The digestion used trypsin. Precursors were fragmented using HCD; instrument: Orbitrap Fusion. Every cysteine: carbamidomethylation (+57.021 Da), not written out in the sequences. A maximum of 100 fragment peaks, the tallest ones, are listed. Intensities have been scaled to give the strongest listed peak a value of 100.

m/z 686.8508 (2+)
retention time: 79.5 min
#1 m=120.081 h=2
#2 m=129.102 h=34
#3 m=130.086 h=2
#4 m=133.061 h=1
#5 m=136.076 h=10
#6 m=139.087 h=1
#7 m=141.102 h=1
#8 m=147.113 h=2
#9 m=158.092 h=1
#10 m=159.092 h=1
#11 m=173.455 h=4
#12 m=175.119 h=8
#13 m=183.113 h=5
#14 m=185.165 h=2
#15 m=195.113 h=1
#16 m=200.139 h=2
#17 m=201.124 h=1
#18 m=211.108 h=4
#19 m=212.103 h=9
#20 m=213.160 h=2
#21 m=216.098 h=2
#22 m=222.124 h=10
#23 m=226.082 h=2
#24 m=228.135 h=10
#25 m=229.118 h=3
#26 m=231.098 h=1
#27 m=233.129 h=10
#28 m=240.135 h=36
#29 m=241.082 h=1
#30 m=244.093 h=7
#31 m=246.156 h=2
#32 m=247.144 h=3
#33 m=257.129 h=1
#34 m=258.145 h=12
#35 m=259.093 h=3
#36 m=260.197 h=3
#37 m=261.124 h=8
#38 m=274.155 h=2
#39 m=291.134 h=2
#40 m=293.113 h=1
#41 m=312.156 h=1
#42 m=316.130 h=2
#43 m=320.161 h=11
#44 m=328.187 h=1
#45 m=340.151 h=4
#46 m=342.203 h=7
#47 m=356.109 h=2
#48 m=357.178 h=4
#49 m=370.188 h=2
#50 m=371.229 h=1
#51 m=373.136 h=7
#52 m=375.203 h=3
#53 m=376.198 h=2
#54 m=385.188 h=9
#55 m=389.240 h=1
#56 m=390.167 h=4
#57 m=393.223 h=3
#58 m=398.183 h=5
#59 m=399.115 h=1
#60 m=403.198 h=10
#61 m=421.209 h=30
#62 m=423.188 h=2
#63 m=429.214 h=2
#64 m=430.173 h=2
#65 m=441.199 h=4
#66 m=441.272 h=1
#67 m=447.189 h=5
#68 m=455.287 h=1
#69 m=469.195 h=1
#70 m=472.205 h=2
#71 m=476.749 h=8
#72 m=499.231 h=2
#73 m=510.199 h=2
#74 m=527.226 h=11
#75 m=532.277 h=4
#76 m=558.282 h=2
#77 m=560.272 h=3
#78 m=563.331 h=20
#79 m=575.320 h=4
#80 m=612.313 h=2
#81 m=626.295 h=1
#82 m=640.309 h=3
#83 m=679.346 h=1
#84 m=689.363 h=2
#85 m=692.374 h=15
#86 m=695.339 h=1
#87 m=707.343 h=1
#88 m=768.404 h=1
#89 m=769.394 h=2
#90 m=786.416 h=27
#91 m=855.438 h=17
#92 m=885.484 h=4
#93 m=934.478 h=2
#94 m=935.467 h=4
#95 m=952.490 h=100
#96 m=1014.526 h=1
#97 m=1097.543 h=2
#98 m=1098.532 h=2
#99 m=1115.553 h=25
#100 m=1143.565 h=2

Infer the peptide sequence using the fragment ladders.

The precursor appears at m/z 686.8508 with charge 2+; its neutral mass is 1371.687 Da.

y ladder (C-terminus first), start = water + proton (19.018):
y1 175.119: +156.101 = R
y2 246.156: +71.037 = A
y3 393.223: +147.067 = F
y5 563.331: +170.108 = possibly A + V, or G + L/I
y6 692.374: +129.043 = E
y7 855.438: +163.064 = Y
y8 952.490: +97.052 = P
y9 1115.553: +163.063 = Y
From the last y ion up to MH+: 257.14 = possibly E + K, or R + T

Starting from a proton (1.007), the b series reads from the N-terminus:
b2 258.145: +257.138 = possibly E + K, or R + T
b3 421.209: +163.064 = Y

What the steps support is <gap 257.138>YPYE<gap 170.108>FAR; they leave the rest open.

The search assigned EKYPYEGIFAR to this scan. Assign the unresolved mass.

257.138 = EK (calculated 257.138)
170.108 = GI (calculated 170.106)
Peptide mass: 1371.682 Da (calculated).

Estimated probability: 0.99
Identified fragments: 120.081 [imm. F] | 136.076 [imm. Y] | 158.092 [y1-NH3] | 175.119 [y1] | 233.129 [internal-YP-CO] | 240.135 [b2-H2O] | 246.156 [y2] | 258.145 [b2] | 261.124 [internal-YP] | 293.113 [internal-YE] | 376.198 [y3-NH3] | 390.167 [internal-PYE] | 393.223 [y3] | 403.198 [b3-H2O] | 421.209 [b3] | 447.189 [internal-PYEG] | 476.749 [y8(2+)] | 558.282 [y9(2+)] | 560.272 [internal-PYEGI] | 563.331 [y5] | 692.374 [y6] | 707.343 [internal-PYEGIF] | 855.438 [y7] | 934.478 [y8-H2O] | 935.467 [y8-NH3] | 952.490 [y8] | 1097.543 [y9-H2O] | 1098.532 [y9-NH3] | 1115.553 [y9]
Looks chimeric with: INEEVPNWELK/2 at m/z 685.85, with 147.113 [y1] | 228.135 [b2] | 260.197 [y2] | 357.178 [b3] | 389.240 [y3] | 575.320 [y4] | 689.363 [y5] | 786.416 [y6] | 885.484 [y7] | 1014.526 [y8] | 1143.565 [y9]